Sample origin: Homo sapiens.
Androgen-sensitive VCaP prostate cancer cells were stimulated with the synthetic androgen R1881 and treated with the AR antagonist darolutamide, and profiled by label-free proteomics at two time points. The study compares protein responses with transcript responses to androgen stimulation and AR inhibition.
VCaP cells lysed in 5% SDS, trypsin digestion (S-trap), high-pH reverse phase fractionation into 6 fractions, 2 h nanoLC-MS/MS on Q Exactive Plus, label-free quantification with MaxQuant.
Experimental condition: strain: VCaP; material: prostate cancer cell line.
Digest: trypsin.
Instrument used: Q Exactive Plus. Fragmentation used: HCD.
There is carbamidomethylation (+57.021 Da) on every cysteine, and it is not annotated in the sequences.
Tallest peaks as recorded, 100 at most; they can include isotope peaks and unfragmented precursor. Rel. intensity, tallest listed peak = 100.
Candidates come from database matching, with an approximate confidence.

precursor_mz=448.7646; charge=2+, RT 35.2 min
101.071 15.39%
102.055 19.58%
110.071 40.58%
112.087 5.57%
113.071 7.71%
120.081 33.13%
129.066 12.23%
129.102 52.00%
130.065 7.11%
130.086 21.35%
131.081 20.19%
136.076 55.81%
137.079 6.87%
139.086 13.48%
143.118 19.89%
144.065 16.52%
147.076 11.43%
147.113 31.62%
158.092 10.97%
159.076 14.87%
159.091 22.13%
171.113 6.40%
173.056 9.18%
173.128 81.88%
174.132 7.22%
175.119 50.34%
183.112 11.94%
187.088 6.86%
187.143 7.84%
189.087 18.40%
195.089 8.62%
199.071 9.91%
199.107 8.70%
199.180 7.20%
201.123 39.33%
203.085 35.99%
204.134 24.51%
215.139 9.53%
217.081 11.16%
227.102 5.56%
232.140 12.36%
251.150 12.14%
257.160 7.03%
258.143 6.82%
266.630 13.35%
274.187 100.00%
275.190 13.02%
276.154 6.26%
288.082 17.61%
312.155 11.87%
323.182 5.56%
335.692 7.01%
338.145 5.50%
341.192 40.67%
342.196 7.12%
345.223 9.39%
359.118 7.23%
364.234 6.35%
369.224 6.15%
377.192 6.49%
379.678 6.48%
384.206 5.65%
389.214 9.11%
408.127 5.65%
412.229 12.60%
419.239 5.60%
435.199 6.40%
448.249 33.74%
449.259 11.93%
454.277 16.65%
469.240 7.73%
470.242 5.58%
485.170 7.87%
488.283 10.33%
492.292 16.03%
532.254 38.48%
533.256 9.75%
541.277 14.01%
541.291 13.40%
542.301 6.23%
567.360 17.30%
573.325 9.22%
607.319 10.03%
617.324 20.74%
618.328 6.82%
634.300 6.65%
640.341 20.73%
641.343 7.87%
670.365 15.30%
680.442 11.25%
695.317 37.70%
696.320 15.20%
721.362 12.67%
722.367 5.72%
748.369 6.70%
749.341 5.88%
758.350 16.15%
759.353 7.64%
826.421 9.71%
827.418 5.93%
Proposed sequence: DTLILHGK (99%)
Mass error: +2.2 ppm
Share of listed intensity explained: 20%
Bonds covered: 6 of 7
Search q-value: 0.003
Source protein: Serine/threonine-protein kinase Nek4 (NEK4, P51957)
Protein positions: 744-751
Protein's organism: Homo sapiens
Neutral mass: 895.515 Da
Peak assignments: 110.071 imm(H) | 129.102 y1-H2O | 130.086 y1-NH3 | 147.113 y1 | 189.087 a2 | 199.071 b2-H2O | 204.134 y2 | 217.081 b2 | 312.155 b3-H2O | 323.182 y3-H2O | 341.192 y3 | 342.196 y3 iso1 | 454.277 y4 | 567.360 y5 | 680.442 y6